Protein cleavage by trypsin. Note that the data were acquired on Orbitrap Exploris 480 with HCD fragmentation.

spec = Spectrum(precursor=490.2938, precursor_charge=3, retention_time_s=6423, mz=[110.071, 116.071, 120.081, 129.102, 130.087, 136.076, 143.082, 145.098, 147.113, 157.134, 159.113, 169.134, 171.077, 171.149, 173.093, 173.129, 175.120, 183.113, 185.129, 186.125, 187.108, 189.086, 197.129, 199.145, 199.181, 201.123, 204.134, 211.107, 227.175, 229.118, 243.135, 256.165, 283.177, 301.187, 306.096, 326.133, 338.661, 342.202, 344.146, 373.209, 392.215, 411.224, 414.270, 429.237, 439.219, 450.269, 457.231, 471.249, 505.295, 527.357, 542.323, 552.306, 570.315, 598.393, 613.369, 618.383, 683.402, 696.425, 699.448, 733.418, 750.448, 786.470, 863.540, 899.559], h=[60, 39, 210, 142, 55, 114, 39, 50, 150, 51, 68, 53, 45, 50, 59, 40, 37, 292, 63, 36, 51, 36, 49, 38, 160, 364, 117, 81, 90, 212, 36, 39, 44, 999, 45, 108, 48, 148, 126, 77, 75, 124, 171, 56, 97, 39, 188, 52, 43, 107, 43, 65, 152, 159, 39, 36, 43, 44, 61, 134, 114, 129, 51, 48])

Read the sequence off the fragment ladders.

A precursor at m/z 490.2938 with charge 3+ means a neutral mass of 1467.860 Da.

From the C-terminus, the y series, with water plus one proton (19.018) as its origin:
y1 147.113: +128.095 = K
y2 204.134: +57.021 = G
y3 301.187: +97.053 = P
y4 414.270: +113.083 = L/I
y5 527.357: +113.087 = L/I
y6 598.393: +71.036 = A
y7 699.448: +101.055 = T
y8 786.470: +87.022 = S
y9 899.559: +113.089 = L/I
End of the y ladder to MH+: 569.31 = a gap, left open

b series, read from the N-terminus, starting from a proton (1.007):
b2 229.118: +228.111 = a gap, perhaps D + L/I, or E + V, or M + P
b3 344.146: +115.028 = D
b4 457.231: +113.085 = L/I
b5 570.315: +113.084 = L/I
b6 683.402: +113.087 = L/I

These singly charged ions give only part of the sequence: (228.111 Da)DLLLSTALLPGK. Each L may be isoleucine.

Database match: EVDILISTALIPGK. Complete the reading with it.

228.111 Da is EV, whose residues add up to 228.111.
Whole peptide: calculated 1467.855 Da, measured 1467.860.

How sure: secure
Assigned peaks:
147.11,y1
204.13,y2
301.19,y3
414.27,y4
527.36,y5
598.39,y6
699.45,y7
786.47,y8
899.56,y9
229.12,b2
344.15,b3
457.23,b4
570.32,b5
683.40,b6
129.10,y1-H2O
130.09,y1-NH3
186.13,y2-H2O
187.11,y2-NH3
283.18,y3-H2O
211.11,b2-H2O
326.13,b3-H2O
439.22,b4-H2O
552.31,b5-H2O
201.12,a2
429.24,a4
542.32,a5
145.10,internal-TA-CO
157.13,internal-AL-CO
171.08,internal-ST-H2O
173.09,internal-TA
185.13,internal-AL
189.09,internal-ST
199.18,internal-IL-CO
227.18,internal-IL
342.20,internal-DIL
373.21,internal-ISTA